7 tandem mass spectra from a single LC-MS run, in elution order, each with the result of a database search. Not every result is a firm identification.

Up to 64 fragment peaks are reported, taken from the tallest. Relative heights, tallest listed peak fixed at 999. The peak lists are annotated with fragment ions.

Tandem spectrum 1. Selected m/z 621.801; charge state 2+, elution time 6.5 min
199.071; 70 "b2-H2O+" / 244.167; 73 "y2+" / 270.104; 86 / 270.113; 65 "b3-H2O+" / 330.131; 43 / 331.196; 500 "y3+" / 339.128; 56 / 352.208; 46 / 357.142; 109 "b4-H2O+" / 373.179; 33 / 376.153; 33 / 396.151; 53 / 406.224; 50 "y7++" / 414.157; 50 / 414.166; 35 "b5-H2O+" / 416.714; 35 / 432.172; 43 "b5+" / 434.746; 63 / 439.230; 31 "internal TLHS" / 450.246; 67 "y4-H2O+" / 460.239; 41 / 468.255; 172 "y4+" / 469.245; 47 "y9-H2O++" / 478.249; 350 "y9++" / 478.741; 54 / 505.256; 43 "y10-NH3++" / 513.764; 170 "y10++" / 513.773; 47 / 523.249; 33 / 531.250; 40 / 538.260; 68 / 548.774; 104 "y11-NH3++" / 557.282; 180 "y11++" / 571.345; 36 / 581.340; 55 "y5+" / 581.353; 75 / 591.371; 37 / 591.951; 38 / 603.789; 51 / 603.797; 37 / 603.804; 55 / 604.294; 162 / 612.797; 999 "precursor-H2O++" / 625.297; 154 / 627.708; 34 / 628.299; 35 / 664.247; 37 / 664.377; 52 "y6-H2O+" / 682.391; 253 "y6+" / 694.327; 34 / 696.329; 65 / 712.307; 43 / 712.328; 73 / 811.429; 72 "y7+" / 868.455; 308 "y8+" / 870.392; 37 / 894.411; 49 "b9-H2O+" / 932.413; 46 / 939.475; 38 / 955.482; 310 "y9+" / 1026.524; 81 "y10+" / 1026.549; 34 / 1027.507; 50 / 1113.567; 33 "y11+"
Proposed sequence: ESASGETLHSPK, probability 99%

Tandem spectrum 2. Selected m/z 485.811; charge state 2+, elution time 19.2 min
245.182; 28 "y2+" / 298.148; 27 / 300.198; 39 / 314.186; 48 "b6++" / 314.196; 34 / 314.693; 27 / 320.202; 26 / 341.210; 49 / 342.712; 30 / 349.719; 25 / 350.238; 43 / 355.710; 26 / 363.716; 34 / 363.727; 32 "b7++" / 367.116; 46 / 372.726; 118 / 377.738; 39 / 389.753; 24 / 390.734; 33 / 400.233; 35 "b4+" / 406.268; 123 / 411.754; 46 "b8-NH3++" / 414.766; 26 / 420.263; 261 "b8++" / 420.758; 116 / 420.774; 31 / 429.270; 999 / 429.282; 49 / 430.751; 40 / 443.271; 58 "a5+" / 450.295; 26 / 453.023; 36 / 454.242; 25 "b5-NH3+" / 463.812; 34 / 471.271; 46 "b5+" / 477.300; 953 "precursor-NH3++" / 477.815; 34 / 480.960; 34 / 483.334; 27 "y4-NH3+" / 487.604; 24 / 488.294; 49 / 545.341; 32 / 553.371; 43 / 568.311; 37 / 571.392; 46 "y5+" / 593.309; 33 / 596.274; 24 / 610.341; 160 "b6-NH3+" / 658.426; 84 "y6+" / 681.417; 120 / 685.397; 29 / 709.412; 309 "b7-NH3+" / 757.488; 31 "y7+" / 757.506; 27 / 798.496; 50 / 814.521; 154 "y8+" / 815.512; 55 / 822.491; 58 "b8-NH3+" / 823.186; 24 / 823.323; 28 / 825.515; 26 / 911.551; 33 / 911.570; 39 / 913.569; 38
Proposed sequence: RGVSARVLL, probability 99%

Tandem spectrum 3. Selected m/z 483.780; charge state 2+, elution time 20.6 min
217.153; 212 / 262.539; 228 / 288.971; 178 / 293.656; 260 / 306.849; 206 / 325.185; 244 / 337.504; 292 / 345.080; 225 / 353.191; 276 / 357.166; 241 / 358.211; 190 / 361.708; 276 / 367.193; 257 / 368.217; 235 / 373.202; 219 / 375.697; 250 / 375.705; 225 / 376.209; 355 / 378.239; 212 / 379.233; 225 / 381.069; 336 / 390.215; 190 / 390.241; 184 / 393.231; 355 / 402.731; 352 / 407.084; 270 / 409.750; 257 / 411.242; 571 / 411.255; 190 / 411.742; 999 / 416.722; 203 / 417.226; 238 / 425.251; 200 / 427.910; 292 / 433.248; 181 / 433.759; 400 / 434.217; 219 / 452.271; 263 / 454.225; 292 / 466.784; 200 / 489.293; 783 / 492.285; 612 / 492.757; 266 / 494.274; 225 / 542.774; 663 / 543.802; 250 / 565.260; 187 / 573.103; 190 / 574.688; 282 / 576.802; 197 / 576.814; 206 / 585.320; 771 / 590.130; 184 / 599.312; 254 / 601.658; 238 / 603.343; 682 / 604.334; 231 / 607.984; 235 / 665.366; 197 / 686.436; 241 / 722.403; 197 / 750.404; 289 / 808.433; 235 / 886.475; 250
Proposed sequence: no reliable match

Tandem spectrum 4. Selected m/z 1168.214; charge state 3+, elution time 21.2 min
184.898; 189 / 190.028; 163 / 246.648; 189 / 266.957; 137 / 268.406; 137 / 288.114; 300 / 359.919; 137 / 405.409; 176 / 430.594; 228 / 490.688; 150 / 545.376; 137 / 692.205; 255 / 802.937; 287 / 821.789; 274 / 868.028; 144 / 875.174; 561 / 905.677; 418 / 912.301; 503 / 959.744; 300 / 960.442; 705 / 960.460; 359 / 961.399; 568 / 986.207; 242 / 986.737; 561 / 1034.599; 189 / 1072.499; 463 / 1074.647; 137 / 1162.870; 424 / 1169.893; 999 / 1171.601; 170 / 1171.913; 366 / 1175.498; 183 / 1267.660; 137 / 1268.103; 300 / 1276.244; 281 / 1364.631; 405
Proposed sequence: no reliable match

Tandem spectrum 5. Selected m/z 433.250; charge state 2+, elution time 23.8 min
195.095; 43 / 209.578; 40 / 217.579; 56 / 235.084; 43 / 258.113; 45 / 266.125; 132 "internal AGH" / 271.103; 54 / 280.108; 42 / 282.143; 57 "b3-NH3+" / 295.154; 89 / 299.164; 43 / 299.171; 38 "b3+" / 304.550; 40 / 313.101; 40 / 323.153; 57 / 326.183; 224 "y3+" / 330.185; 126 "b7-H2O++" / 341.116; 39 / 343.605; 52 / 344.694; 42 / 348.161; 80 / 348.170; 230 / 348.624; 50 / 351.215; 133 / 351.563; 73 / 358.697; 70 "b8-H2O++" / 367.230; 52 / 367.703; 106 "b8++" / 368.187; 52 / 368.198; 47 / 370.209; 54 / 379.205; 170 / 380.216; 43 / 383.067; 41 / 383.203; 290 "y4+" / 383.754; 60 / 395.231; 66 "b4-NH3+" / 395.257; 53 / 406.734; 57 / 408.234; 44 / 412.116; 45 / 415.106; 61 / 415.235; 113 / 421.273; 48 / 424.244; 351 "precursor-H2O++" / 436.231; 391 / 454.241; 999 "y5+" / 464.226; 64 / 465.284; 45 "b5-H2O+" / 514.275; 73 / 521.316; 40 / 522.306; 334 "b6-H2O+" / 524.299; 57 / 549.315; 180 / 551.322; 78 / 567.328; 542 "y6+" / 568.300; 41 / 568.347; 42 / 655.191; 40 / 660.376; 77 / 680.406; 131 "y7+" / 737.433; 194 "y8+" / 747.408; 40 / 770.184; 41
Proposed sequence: QGLLAGHGL, probability 99%

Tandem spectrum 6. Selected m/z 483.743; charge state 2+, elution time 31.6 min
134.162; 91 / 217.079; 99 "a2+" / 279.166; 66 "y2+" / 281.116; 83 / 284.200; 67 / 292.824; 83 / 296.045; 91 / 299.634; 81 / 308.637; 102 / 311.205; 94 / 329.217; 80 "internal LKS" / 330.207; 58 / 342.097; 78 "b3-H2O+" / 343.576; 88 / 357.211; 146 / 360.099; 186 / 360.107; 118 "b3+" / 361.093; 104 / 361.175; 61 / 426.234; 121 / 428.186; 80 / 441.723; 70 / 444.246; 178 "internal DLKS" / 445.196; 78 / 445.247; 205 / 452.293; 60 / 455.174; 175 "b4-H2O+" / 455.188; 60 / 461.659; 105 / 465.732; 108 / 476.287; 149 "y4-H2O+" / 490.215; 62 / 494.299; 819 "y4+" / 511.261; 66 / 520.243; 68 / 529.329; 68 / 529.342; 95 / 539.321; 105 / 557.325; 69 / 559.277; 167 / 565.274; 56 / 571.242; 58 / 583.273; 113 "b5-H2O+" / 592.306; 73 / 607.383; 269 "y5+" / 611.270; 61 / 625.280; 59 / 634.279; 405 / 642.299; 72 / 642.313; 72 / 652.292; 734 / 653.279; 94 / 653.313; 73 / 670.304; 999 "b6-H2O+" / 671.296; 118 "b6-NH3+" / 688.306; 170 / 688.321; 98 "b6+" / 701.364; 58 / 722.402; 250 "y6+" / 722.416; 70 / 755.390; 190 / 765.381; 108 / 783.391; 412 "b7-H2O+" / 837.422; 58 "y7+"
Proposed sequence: EDDLKSLF, probability 95%

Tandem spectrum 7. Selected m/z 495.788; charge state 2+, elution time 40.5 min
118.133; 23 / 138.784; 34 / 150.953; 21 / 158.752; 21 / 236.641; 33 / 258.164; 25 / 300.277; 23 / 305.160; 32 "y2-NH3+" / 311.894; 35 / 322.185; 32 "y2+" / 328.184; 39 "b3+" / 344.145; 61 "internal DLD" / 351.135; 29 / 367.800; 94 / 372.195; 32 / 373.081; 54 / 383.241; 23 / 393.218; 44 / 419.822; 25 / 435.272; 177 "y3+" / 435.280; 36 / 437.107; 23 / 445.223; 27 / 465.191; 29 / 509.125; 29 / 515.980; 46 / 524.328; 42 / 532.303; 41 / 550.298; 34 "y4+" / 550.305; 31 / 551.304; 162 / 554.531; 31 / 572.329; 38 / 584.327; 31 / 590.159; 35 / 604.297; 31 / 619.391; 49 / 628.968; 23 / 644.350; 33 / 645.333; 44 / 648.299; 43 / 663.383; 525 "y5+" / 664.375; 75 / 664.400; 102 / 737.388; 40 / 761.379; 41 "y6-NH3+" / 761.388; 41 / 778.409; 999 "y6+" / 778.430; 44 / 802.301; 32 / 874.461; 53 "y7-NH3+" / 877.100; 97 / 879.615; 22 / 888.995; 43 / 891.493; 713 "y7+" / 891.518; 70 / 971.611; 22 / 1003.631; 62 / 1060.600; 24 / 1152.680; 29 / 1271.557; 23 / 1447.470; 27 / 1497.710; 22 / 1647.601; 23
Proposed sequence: VLDLDLFR, probability 98%

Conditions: The material is from Mus musculus. Sample details: material: plasma; extract: endogenous peptide extract. No protease step here; the peptides were measured undigested. Acquisition instrument: timsTOF HT.